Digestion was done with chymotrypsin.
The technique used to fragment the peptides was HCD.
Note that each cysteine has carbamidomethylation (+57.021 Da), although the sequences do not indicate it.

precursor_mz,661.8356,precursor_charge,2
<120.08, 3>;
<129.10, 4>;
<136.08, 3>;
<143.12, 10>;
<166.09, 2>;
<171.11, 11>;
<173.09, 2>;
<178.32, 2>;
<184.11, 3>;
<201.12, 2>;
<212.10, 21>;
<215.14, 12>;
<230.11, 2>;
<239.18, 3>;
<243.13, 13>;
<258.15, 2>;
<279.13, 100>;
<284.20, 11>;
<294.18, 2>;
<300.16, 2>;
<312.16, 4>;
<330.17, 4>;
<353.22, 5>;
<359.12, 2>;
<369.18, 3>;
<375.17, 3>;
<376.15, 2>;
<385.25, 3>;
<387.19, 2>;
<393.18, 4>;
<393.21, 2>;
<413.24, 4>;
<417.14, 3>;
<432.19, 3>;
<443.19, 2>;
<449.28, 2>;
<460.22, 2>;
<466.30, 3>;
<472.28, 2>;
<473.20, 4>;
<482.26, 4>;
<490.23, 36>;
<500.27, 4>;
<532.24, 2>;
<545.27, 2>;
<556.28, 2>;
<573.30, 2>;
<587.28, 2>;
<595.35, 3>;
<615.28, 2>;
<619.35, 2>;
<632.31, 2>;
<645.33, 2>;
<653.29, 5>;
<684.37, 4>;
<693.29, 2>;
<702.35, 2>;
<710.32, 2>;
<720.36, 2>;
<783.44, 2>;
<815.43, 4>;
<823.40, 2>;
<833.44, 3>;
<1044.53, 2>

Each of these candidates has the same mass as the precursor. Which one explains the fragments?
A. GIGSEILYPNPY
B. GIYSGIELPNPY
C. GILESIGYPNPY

C, that is, GILESIGYPNPY. Matched b and y ions per candidate: 7 for A, 7 for B and 12 for C.

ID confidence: very strong
Labelled peaks: Imm-Y = 136.08, a2+ = 143.12, b2+ = 171.11, int. PN-CO = 184.11, int. SI = 201.12, int. PN = 212.10, int. LE-CO = 215.14, int. LE = 243.13, int. SIG = 258.15, y2+ = 279.13, b3+ = 284.20, int. LES-H2O = 312.16, int. LES = 330.17, y3-H2O+ = 375.17, y3-NH3+ = 376.15, a4+ = 385.25, int. ESIG = 387.19, y3+ = 393.18, b4+ = 413.24, int. GYPN = 432.19, a5+ = 472.28, y4-NH3+ = 473.20, b5-H2O+ = 482.26, y4+ = 490.23, b5+ = 500.27, b6-H2O+ = 595.35, y5+ = 653.29, y6-NH3+ = 693.29, y6+ = 710.32, b8-H2O+ = 815.43, y7+ = 823.40, b8+ = 833.44, b10+ = 1044.53